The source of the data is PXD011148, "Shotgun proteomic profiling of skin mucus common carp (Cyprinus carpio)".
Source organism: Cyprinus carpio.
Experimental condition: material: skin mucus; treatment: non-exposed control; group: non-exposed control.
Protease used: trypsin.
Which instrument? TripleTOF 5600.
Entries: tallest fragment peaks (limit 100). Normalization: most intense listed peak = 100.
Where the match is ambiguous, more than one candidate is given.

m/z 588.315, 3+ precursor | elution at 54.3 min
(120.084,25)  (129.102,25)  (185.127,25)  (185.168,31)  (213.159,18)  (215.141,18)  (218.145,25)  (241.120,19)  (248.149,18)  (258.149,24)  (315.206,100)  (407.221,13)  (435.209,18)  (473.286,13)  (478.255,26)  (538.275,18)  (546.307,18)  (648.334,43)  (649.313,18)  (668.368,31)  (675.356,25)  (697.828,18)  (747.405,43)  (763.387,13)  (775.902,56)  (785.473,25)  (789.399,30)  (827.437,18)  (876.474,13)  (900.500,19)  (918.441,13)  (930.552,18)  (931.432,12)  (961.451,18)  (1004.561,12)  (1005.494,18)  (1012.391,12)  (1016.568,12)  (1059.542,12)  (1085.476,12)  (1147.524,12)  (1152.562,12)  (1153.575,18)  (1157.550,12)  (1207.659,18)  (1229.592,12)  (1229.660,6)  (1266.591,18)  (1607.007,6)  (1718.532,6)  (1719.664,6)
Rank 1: VLVGKNFEEVAFDPAK 0.90
Mods: none | Calculated mass: 1761.9301 Da | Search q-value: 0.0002
Identified fragments: 315.206 = y3, 648.334 = y6, 747.405 = y7, 1005.494 = y9, 1152.562 = y10, 1266.591 = y11, 775.902 = y14++, 213.159 = b2, 129.102 = y1-H2O, 185.168 = a2, 120.084 = Imm-F